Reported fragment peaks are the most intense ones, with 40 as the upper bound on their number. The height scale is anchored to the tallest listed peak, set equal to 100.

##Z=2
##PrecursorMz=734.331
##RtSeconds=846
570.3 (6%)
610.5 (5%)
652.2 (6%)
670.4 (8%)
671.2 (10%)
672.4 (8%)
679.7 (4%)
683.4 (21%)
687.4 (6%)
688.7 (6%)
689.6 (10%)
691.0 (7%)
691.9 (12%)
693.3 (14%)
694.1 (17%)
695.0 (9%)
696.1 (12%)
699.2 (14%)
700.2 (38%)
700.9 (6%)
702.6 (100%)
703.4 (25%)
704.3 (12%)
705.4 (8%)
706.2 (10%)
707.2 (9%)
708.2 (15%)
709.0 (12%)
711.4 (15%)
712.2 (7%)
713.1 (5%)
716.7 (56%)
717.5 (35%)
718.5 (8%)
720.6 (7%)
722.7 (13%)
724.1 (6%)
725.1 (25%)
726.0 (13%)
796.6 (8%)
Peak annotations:
683.4 → y(7)
Interpretation: M[Oxidation]TATNHLGTSGM[Oxidation]SK (tentative, 60%)
Neutral mass: 1466.647 Da

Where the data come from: Sample: Clostridioides difficile 050-P50-2011. Cells lysed by sonication in urea/thiourea/CHAPS buffer, acetone precipitation, SDS-PAGE with lanes cut into 10 slices, in-gel trypsin digestion; nanoLC (self-packed C18, 80 min acetic acid/acetonitrile gradient) on an Orbitrap Elite. Experimental condition: material: cells (cytoplasmic proteome); genotype: wild type; treatment: low iron; dose: 0.2 µM iron; time: exponential growth phase; medium: Clostridium difficile minimal medium (CDMM). The digesting enzyme was trypsin. Spectra were recorded on LTQ Orbitrap Elite using CID fragmentation. Fragment masses are of low resolution, good to about 0.5 m/z.